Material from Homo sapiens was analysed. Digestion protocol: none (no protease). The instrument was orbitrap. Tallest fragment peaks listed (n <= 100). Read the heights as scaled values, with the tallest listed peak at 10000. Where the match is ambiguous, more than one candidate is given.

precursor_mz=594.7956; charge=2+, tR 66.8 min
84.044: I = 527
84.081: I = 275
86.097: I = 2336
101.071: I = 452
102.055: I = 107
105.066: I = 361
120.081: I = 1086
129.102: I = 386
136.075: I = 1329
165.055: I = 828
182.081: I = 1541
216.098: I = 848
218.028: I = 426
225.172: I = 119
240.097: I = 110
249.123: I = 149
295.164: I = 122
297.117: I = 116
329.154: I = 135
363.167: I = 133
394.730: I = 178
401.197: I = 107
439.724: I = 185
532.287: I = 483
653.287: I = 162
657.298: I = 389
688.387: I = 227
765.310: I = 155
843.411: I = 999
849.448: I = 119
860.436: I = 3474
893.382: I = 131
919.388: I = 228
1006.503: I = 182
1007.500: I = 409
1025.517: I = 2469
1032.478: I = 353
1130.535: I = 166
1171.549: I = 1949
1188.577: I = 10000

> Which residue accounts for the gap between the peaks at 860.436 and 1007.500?
Peak-to-peak difference 147.064; matches phenylalanine (F), residue mass 147.068.

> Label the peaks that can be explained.
immonium L/I	86.097
immonium F	120.081
immonium Y	136.075
y1	182.081
int(DRG)	329.154
b4	532.287
y5	657.298
b5	688.387
b7-17	843.411
b7	860.436
y7	919.388
b8	1007.500
y8	1032.478
precursor	1188.577

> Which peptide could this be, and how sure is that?
RLFDRGDFY, 0.99

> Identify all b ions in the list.
b4, b5, b7 and b8.

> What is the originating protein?
DNA mismatch repair protein Msh2 (MSH2, P43246), residues 35 to 43.